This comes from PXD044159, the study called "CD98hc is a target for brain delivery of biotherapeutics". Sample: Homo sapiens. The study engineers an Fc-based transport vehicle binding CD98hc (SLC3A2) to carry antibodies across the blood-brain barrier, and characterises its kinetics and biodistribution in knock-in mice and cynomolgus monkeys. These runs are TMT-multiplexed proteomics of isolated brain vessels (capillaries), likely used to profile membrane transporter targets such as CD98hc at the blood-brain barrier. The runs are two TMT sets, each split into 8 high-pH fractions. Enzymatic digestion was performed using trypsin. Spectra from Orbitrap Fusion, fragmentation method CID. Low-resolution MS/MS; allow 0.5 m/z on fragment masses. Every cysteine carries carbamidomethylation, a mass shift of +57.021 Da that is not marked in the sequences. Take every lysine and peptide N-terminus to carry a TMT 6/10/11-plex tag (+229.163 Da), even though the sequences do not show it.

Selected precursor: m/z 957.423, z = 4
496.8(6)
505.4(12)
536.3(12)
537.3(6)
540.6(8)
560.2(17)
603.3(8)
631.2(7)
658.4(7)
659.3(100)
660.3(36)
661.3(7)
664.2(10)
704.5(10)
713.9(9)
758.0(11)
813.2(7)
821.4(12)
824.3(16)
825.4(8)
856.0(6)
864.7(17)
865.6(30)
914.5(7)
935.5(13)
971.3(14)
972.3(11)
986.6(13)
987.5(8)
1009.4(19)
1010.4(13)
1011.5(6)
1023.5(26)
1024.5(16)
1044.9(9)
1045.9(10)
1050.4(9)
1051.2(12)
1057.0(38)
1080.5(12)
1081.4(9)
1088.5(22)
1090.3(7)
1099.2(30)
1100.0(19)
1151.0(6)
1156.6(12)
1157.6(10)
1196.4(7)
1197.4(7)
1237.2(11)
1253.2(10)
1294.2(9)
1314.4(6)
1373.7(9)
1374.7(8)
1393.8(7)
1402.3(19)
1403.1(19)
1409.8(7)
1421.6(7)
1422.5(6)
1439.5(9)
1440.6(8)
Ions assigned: 536.3: y2 +CK; 664.2: y3 +Q; 824.3: y4 +C; 1009.4: y6 +GQ; 505.4: y6 2+; 713.9: y10 2+; 821.4: y12 2+ +SQ; 914.5: y14 2+ +VS; 986.6: y16 2+ +GS; 1050.4: y17 2+ +Q; 1099.2: y18 2+ +P; 1156.6: y19 2+ +D; 1402.3: y23 2+; 560.2: b3 +DSQ; 659.3: b4 +V; 813.2: b6 +PG; 1023.5: b8 +PI; 1080.5: y7 or b9; 1373.7: y22 2+ or b24 2+; 660.3: b4 M+1; 825.4: y4 M+1; 1010.4: y6 M+1; 1024.5: b8 M+1
Possible sequences:
1. DSQVPGPIGCNCDPQGSVSSQCDAAGQCQCK as its M+1 isotope, probability 75%
2. DSQVPGPIGCN(+0.98)CDPQGSVSSQCDAAGQCQCK, probability 5%
From protein: Basement membrane-specific heparan sulfate proteoglycan core protein (HSPG2, P98160)
Position in protein: 1266-1296
Neutral mass: 3825.663 Da (M+1 peak)